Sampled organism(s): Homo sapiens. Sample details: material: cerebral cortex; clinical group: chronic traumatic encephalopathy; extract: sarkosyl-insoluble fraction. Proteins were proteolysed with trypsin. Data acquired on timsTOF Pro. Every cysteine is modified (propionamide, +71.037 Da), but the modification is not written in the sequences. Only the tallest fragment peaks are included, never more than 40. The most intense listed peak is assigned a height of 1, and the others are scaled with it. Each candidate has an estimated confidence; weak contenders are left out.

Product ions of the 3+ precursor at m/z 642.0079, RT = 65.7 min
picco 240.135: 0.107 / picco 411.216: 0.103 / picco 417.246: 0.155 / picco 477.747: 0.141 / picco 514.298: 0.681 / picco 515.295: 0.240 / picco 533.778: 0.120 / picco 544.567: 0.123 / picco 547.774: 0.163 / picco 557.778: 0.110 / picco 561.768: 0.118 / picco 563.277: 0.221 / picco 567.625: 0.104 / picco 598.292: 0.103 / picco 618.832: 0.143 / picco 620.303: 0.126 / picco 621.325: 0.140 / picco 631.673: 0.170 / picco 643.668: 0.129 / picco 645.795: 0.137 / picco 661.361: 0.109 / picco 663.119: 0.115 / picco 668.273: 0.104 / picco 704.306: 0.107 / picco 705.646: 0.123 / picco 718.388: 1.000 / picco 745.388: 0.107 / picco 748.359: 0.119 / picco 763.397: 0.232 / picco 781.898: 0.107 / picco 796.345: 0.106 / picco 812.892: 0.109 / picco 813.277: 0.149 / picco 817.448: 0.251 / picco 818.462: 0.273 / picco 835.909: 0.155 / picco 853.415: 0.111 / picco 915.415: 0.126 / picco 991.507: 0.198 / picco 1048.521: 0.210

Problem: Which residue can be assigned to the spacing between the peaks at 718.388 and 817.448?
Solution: They sit 99.060 apart, and that matches valine (V) (residue mass 99.068).

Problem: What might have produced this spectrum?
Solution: YKDGVVTIGCVGFPNVGK
Est. probability: 0.99

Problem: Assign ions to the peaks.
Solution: 718.388 y7, 514.298 y5, 817.448 y8, 763.397 b7, 563.277 b5, 1048.521 y10, 991.507 y9, 417.246 y4, 661.361 y6, 745.388 b7-18

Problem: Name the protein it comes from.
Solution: Guanine nucleotide-binding protein-like 1 (GNL1, P36915), residues 356 to 373.